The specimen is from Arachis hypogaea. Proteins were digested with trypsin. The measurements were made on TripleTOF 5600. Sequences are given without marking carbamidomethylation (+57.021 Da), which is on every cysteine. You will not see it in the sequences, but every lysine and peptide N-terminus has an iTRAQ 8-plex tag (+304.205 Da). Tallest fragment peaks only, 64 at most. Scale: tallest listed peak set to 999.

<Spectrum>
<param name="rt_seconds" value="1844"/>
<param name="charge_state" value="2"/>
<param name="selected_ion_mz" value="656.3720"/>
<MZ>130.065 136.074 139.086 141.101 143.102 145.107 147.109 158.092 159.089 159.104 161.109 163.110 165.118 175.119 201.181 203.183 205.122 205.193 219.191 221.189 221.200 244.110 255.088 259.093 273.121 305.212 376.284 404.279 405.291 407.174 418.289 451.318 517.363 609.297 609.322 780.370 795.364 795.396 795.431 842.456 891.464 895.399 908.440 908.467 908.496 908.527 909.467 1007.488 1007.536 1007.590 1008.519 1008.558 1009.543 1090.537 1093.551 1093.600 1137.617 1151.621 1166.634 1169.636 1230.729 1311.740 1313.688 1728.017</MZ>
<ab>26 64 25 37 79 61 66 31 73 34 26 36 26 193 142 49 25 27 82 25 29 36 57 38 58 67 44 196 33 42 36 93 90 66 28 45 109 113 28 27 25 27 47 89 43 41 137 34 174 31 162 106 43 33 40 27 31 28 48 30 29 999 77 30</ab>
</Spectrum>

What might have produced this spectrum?
VIWGYVDR
Posterior probability: 95%

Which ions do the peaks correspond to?
136.074: immonium Y | 158.092: y1-NH3 | 175.119: y1 | 273.121: y2-NH3 | 305.212: cleaved tag | 376.284: a1 | 404.279: b1 | 517.363: b2 | 609.297: y5 | 795.364: y6 | 908.467: y7 | 1137.617: b7

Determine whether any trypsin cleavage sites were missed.
None were missed.